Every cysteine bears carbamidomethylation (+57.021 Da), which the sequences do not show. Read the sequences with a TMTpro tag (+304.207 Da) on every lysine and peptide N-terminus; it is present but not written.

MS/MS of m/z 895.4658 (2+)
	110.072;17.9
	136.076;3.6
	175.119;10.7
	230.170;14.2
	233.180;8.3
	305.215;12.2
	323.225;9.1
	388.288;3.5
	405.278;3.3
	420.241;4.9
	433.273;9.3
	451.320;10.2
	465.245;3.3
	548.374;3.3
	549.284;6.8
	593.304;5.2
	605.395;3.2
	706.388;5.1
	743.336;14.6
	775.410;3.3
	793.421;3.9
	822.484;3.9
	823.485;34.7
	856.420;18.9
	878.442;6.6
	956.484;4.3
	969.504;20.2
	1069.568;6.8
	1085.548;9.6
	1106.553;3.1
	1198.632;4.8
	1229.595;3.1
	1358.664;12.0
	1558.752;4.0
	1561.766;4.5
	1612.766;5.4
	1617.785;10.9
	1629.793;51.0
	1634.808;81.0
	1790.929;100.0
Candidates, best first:
#1 QCISYLCVTSVR, 90%
Chemical formula: C70[13C]7H129N19[15N]2O23S2 | Bonds covered: 8 of 11 | Source protein: Microfibrillar-associated protein 5 (MFAP5, A0A9F2KW50) | Taxon: Python bivittatus | Observed mass: 1788.917 Da
Peak annotations:
y1	175.119
b1	433.273
b2	593.304
b3	706.388
b4	793.421
b5	956.484
b6	1069.568
b7	1229.595
b4-H2O	775.410
a1	405.278
Imm-Y	136.076
tag ion	305.215

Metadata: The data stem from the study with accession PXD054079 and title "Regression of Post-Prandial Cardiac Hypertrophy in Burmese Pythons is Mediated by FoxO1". The origin of the sample is Python bivittatus. Sample conditions: material: heart ventricle tissue; mixed: pooled feeding timepoints (TMT multiplex). The digesting enzyme was trypsin. Which instrument? Q Exactive HF-X. Peaks come from MaxQuant's processed lists, in which most multiply charged fragments are given as 1+.